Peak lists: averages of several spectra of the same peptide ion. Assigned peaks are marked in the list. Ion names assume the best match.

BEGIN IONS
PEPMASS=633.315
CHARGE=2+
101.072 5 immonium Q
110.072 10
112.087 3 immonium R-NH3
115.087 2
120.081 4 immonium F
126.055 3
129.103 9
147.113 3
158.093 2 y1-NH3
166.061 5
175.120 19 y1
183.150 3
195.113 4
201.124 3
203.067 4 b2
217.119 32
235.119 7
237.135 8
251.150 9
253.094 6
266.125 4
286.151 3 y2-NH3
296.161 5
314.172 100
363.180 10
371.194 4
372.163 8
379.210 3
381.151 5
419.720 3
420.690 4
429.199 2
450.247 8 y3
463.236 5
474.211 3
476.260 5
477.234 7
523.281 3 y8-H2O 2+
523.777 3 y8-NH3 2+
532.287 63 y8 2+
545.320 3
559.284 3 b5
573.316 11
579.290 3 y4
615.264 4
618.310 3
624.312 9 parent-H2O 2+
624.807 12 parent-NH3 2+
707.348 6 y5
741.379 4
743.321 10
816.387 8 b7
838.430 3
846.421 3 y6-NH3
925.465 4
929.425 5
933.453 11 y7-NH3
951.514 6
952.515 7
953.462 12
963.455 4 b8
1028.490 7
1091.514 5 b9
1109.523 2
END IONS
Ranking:
1) SDISRQEFQR, probability 0.99
Mods: none | Monoisotopic mass: 1264.6160 Da | Intensity explained: 34%

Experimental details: Source organism: Escherichia coli. How were the ions fragmented? By HCD.